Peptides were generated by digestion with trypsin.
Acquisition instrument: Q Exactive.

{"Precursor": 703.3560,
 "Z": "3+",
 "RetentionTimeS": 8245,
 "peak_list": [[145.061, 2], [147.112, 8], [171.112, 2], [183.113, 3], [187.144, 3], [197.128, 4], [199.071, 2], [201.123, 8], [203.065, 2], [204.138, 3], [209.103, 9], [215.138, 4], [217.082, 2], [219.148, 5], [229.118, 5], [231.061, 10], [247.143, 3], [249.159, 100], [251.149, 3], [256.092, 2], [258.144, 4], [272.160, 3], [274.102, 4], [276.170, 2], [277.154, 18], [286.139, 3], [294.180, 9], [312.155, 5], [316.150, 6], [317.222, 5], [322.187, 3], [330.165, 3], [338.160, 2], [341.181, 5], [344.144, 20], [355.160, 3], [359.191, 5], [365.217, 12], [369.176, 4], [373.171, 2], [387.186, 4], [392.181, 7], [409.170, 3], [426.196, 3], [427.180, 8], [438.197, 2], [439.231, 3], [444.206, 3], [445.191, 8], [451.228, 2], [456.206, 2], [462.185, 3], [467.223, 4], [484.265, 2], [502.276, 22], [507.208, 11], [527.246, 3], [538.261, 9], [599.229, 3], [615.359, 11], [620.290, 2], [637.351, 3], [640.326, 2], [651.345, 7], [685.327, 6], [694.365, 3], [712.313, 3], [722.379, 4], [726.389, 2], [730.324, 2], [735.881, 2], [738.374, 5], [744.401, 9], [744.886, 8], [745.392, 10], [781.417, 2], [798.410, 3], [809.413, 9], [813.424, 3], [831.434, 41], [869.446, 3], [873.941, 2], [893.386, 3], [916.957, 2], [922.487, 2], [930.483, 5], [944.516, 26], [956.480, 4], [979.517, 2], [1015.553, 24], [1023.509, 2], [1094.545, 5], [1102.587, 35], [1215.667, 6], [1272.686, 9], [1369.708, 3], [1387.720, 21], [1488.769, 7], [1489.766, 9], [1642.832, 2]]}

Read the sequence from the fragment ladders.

A precursor at m/z 703.3560 with charge 3+ means a neutral mass of 2107.046 Da.

Stepping through the y ions from the C-terminus, beginning from water plus a proton (19.018):
y1 147.112: +128.094 = K
y2 294.180: +147.068 = F
y3 365.217: +71.037 = A
y4 502.276: +137.059 = H
y5 615.359: +113.083 = L/I
y6 744.401: +129.042 = E
y7 831.434: +87.033 = S
y8 944.516: +113.082 = L/I
y9 1015.553: +71.037 = A
y10 1102.587: +87.034 = S
y11 1215.667: +113.080 = L/I
y12 1272.686: +57.019 = G
y13 1387.720: +115.034 = tentatively D
y14 1488.769: +101.049 = T
Taking the last y ion from MH+ leaves 619.28 = a stretch of undetermined residues

b ladder as read from the N-terminus, with a proton (1.007) as the base:
b2 277.154: +276.147 = a gap consistent with L/I + Y
b3 392.181: +115.027 = D
b4 507.208: +115.027 = D
b5 620.290: +113.082 = L/I
b? 893.386: +273.096 = a gap consistent with C(+57.02) + L/I, or S + W

What the steps support is <276.147>DDLT<115.034>GLSALSELHAFK; they leave the rest open. I and L are not distinguished.

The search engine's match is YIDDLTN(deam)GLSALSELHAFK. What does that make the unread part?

Gap 276.147 -> YI (276.147)
Gap 115.034 -> N(deam) (115.027)
Whole peptide: calculated 2107.047 Da, measured 2107.046.

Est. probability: 99%
Fragment ions: y1 at 147.112, int GL at 171.112, y3^2 at 183.113, int LT-28 at 187.144, int LT-18 at 197.128, int TN(deam)-18 at 199.071, int LS at 201.123, int DD-28 at 203.065, int HA at 209.103, int LT at 215.138, int TN(deam) at 217.082, int ID at 229.118, int DD at 231.061, a2 at 249.159, int LH at 251.149, int TN(deam)G-18 at 256.092, int GLS at 258.144, int LSA at 272.160, int TN(deam)G at 274.102, y2-18 at 276.170, b2 at 277.154, int N(deam)GL at 286.139, y2 at 294.180, int DLT-18 at 312.155, int LHA at 322.187, int DLT at 330.165, int IDD at 344.144, int SALS at 359.191, y3 at 365.217, int N(deam)GLS at 373.171, int LTN(deam)G at 387.186, b3 at 392.181, int DDLT at 445.191, int ELHA at 451.228, int SELH at 467.223, y4-18 at 484.265, y4 at 502.276, b4 at 507.208, y5 at 615.359, b5 at 620.290, y13^2 at 694.365, y6-18 at 726.389, y14-18^2 at 735.881, y6 at 744.401, y14^2 at 744.886, y14^2 M+1 at 745.392, y7-18 at 813.424, y7 at 831.434, b8 at 893.386, y8 at 944.516, y9 at 1015.553, y10 at 1102.587, y11 at 1215.667, y12 at 1272.686, y13-18 at 1369.708, y13 at 1387.720, y14 at 1488.769, y14 M+1 at 1489.766